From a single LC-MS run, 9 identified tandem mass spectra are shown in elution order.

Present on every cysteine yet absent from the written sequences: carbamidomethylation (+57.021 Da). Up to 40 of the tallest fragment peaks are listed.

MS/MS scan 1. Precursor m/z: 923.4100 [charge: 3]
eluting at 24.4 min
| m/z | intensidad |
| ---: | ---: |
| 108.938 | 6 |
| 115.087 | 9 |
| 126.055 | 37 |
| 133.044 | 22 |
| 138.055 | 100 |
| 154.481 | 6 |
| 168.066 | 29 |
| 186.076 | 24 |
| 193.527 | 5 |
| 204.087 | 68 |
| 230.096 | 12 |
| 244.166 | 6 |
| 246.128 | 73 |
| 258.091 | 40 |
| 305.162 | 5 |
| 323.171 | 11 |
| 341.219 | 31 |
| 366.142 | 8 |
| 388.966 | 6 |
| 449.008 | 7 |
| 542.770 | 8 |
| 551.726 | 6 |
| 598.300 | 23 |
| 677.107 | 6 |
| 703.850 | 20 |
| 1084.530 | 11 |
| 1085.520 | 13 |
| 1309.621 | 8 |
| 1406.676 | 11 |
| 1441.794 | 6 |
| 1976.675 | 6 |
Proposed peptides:
1. CLPCPSQSPSSCPPQPCTKPCPPK at M+1 [90%]
Theoretical neutral mass: 2766.2056 Da
Explained intensity: 36%
Source protein: Late cornified envelope-like proline-rich protein 1 (LELP1, Q5T871)
Position in protein: 58-81
Taxon: Homo sapiens
Observed mass: 2767.208 Da (M+1 peak)
Peak annotations: 133.044 is a1; 244.166 is y2; 246.128 is a2; 323.171 is PPQ internal; 341.219 is y3; 542.770 is y9^2; 598.300 is y5; 703.850 is y12^2; 1084.530 is y9; 1309.621 is y11; 1406.676 is y12

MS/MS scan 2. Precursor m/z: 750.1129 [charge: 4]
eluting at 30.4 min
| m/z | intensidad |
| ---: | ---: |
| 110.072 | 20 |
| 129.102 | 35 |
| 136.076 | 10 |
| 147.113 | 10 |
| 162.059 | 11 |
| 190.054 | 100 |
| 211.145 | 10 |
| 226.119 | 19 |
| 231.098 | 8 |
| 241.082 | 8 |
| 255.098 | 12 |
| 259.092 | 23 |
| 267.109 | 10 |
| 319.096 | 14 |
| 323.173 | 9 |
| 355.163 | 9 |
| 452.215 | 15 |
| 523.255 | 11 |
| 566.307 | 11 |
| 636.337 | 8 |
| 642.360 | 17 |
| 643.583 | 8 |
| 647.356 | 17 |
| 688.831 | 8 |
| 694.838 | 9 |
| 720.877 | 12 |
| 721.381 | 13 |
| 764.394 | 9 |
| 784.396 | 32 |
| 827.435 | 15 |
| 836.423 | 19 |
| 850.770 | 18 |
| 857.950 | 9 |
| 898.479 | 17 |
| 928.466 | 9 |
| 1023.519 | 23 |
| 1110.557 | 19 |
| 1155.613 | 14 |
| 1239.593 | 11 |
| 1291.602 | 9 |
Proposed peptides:
1. [+42.0106]-M[+15.9949]EEPPQEALAEPLKHESPAAPSSAGHTK [90%]
Theoretical neutral mass: 2996.4186 Da
Explained intensity: 71%
Source protein: Testis-specific expressed protein 55 (TEX55, Q96M34)
Position in protein: 1-28
Taxon: Homo sapiens
Observed mass: 2996.422 Da
Peak annotations: 110.072 is imm(H); 129.102 is y1-18; 147.113 is y1; 162.059 is a1; 190.054 is b1; 211.145 is PL internal; 226.119 is PQ internal; 231.098 is EE-28 internal; 241.082 is EE-18 internal; 255.098 is b2-64; 259.092 is EE internal; 267.109 is HE internal; 319.096 is b2; 323.173 is PPQ internal; 355.163 is PQE internal; 452.215 is EPPQ internal; 523.255 is PPQEA internal; 636.337 is PPQEAL internal; 688.831 is y14^2; 784.396 is y8; 850.770 is y25^3; 857.950 is y17^2; 1023.519 is y11; 1110.557 is y12; 1239.593 is y13

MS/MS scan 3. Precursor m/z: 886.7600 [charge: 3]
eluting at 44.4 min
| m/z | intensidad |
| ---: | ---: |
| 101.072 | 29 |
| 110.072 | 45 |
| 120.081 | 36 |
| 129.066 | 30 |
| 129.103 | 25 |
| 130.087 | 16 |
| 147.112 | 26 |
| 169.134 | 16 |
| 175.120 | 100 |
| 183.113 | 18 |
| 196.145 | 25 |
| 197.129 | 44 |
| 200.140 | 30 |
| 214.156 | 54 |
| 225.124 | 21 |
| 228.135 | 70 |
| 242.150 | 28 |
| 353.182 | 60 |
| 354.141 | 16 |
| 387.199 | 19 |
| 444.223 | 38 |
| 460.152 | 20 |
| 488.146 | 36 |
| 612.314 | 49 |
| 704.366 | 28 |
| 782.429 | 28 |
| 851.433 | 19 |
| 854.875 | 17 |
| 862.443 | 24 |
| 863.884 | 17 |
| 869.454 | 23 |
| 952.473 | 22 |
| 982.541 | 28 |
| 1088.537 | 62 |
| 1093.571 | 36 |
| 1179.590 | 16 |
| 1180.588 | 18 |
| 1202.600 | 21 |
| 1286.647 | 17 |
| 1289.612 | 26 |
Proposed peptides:
1. QIQVNISDFEGHSNPEGTPVFADR at M+1 [90%]
Theoretical neutral mass: 2656.2518 Da
Explained intensity: 54%
Source protein: Centrosome-associated protein ALMS1 (ALMS1, Q8TCU4)
Position in protein: 3157-3180
Taxon: Homo sapiens
Observed mass: 2657.258 Da (M+1 peak)
Peak annotations: 101.072 is a1; 110.072 is imm(H); 120.081 is imm(F); 169.134 is PV-28 internal; 175.120 is y1; 197.129 is PV internal; 200.140 is QV-28 internal; 214.156 is a2; 225.124 is b2-17; 228.135 is QV internal; 242.150 is b2; 353.182 is b3-17; 704.366 is y6; 862.443 is y8; 1088.537 is y10; 1289.612 is y12

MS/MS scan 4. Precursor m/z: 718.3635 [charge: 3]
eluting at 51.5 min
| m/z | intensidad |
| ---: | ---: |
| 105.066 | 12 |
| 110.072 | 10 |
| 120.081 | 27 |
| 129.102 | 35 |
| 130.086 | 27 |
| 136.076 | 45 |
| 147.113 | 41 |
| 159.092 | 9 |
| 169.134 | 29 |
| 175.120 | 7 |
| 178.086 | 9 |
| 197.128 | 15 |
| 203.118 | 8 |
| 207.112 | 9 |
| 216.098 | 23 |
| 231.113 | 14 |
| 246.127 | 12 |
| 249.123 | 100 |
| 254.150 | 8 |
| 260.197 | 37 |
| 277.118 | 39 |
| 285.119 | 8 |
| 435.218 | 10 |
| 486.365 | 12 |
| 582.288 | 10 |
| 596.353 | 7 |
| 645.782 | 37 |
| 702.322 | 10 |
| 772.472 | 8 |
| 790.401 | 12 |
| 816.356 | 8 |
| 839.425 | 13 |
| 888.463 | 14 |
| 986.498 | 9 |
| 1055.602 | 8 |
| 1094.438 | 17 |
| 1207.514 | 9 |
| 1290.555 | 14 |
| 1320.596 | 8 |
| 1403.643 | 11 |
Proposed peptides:
1. [+42.0106]-AYTPVSSDDDRGFVDLIIK [90%]
Theoretical neutral mass: 2152.0688 Da
Explained intensity: 59%
Source protein: NADH-cytochrome b5 reductase 2 (CYB5R2, Q6BCY4)
Position in protein: 68-86
Taxon: Homo sapiens
Observed mass: 2152.069 Da
Peak annotations: 120.081 is imm(F); 129.102 is y1-18; 130.086 is y1-17; 136.076 is imm(Y); 147.113 is y1; 169.134 is PV-28 internal; 197.128 is PV internal; 249.123 is a2; 260.197 is y2; 277.118 is b2; 486.365 is y4; 790.401 is y14^2; 888.463 is y16^2

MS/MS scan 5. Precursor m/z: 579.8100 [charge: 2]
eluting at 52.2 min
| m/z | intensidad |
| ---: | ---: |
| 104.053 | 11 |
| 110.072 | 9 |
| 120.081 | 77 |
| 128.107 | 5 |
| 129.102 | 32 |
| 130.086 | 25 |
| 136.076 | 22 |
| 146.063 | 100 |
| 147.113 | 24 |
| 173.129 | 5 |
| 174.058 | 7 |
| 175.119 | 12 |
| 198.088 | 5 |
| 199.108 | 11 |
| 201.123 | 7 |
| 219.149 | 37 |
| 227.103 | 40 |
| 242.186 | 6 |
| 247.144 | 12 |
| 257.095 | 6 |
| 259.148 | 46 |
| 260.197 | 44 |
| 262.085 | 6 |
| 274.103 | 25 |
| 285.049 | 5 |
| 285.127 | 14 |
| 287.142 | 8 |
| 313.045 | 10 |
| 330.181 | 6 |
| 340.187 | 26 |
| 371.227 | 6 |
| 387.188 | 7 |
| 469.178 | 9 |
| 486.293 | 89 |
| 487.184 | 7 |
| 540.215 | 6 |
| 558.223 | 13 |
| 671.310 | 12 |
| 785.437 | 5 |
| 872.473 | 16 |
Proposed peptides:
1. [+42.0106]-MISDAIPELK [99%]
Theoretical neutral mass: 1157.6002 Da
Explained intensity: 67%
Source protein: Malate dehydrogenase, mitochondrial (MDH2, P40926)
Position in protein: 315-324
Taxon: Homo sapiens
Observed mass: 1157.605 Da
Peak annotations: 104.053 is imm(M); 129.102 is y1-18; 130.086 is y1-17; 146.063 is a1; 147.113 is y1; 173.129 is IS-28 internal; 174.058 is b1; 199.108 is PE-28 internal; 201.123 is IS internal; 227.103 is PE internal; 242.186 is y2-18; 259.148 is a2; 260.197 is y2; 274.103 is SDA internal; 287.142 is b2; 340.187 is IPE internal; 371.227 is y3-18; 387.188 is ISDA internal; 486.293 is y4; 785.437 is y7; 872.473 is y8

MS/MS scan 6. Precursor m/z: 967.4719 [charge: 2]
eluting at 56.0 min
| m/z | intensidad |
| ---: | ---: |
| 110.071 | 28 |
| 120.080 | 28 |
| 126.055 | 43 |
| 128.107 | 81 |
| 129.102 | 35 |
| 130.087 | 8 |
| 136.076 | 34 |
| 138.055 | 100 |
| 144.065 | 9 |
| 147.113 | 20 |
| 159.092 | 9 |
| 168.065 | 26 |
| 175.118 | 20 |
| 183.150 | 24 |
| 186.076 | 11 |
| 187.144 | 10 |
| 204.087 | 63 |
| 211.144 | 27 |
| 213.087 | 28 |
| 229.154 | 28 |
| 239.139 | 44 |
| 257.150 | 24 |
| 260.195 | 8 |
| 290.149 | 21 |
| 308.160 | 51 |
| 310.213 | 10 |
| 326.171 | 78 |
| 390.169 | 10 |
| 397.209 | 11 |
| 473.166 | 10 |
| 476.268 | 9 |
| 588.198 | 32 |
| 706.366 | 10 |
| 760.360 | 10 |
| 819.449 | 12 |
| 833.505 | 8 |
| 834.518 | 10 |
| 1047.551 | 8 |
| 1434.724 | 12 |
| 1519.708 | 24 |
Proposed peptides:
1. [+42.0106]-ITSAPDMEDILTESEIK [99%]
Theoretical neutral mass: 1932.9238 Da
Explained intensity: 44%
Source protein: Translin-associated protein X (TSNAX, Q99598)
Position in protein: 77-93
Taxon: Homo sapiens
Observed mass: 1932.929 Da
Peak annotations: 128.107 is a1; 129.102 is y1-18; 130.087 is y1-17; 147.113 is y1; 229.154 is a2; 239.139 is b2-18; 257.150 is b2; 260.195 is y2; 326.171 is b3-18; 397.209 is b4-18; 473.166 is PDME internal; 476.268 is y4; 588.198 is PDMED internal; 706.366 is y6; 760.360 is y13^2; 819.449 is y7; 1047.551 is y9; 1519.708 is y13

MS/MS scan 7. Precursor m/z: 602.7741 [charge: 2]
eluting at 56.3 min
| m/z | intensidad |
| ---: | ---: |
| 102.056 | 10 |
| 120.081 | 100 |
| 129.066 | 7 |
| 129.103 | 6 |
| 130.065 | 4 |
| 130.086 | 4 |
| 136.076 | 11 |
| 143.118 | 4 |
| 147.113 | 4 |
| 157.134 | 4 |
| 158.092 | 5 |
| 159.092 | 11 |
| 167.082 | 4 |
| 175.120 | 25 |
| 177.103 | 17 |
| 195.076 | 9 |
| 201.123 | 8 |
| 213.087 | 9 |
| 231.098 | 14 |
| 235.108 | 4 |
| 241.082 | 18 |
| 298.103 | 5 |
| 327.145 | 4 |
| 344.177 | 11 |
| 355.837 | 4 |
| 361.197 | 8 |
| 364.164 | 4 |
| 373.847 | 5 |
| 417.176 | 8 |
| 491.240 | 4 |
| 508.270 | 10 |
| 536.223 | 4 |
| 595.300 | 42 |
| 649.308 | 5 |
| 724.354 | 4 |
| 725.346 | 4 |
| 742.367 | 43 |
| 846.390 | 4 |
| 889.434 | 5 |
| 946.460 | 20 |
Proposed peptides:
1. EQ[+0.9840]GFFSFWR [99%]
Theoretical neutral mass: 1203.5349 Da
Explained intensity: 72%
Source protein: ADP/ATP translocase 4 (SLC25A31, Q9H0C2)
Position in protein: 76-84
Taxon: Homo sapiens
Observed mass: 1203.534 Da
Peak annotations: 102.056 is a1; 120.081 is imm(F); 158.092 is y1-17; 159.092 is imm(W); 175.120 is y1; 231.098 is a2; 235.108 is FS internal; 241.082 is b2-18; 298.103 is b3-18; 344.177 is y2-17; 361.197 is y2; 491.240 is y3-17; 508.270 is y3; 595.300 is y4; 724.354 is y5-18; 725.346 is y5-17; 742.367 is y5; 889.434 is y6; 946.460 is y7

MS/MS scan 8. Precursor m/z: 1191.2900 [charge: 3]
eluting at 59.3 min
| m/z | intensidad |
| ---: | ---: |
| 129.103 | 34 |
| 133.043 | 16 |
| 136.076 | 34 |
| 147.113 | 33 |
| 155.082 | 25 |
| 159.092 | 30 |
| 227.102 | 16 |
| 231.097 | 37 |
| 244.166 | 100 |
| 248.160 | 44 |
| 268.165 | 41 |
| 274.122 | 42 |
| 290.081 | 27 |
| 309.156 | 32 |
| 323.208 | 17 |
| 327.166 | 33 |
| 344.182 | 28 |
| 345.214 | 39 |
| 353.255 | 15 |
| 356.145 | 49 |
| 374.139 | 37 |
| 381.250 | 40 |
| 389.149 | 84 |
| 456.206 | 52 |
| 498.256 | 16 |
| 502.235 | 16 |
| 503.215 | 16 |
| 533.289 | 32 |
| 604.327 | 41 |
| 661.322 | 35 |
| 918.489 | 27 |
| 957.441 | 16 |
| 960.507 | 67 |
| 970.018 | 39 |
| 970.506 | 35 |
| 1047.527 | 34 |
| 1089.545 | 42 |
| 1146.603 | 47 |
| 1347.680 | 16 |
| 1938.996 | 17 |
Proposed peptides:
1. TELATYPGIIVSNICPGPVQSNIVENSLAGEVTK at M+1 [85%]
2. another sequence or form [15%]
Theoretical neutral mass: 3569.8287 Da
Explained intensity: 42%
Source protein: Dehydrogenase/reductase SDR family member 7 (DHRS7, Q9Y394)
Position in protein: 219-252
Taxon: Homo sapiens
Observed mass: 3570.848 Da (M+1 peak)
Peak annotations: 129.103 is y1-18; 133.043 is imm(C(cam)); 136.076 is imm(Y); 147.113 is y1; 231.097 is b2; 248.160 is y2; 268.165 is PGI internal; 344.182 is b3; 381.250 is PGII internal; 498.256 is b5-18; 533.289 is y5; 604.327 is y6; 661.322 is b6-18; 918.489 is y9; 970.018 is y19^2; 1047.527 is y10; 1146.603 is y11; 1938.996 is y19

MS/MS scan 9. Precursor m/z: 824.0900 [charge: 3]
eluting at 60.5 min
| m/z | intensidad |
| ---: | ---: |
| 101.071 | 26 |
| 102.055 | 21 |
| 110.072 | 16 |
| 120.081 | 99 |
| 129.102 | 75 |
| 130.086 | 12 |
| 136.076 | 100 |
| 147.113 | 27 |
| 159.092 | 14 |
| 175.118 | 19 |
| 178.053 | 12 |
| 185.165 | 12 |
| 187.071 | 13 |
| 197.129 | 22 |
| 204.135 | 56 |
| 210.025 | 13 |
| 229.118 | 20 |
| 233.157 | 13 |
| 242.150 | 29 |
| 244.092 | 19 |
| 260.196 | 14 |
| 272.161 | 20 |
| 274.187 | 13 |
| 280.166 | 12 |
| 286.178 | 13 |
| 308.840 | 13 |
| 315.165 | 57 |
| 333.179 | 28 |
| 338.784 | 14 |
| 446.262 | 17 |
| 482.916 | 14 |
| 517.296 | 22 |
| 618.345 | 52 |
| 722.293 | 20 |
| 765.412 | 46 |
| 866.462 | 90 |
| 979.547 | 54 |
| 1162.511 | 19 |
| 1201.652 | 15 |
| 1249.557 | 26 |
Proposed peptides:
1. ANQTLKDEYDALQITFTALEGK at M+1 [90%]
Theoretical neutral mass: 2468.2435 Da
Explained intensity: 73%
Source protein: Autophagy-related protein 16-1 (ATG16L1, Q676U5)
Position in protein: 158-179
Taxon: Homo sapiens
Observed mass: 2469.248 Da (M+1 peak)
Peak annotations: 101.071 is imm(Q); 102.055 is imm(E); 120.081 is imm(F); 129.102 is y1-18; 130.086 is y1-17; 136.076 is imm(Y); 147.113 is y1; 187.071 is DA internal; 204.135 is y2; 242.150 is LQ internal; 286.178 is TAL internal; 315.165 is y3-18; 333.179 is y3; 446.262 is y4; 517.296 is y5; 618.345 is y6; 765.412 is y7; 866.462 is y8; 979.547 is y9; 1249.557 is b11

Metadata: Species: Homo sapiens. Experimental condition: material: ejaculated spermatozoa. Protease for the digest: trypsin. Method used for fragmentation: HCD.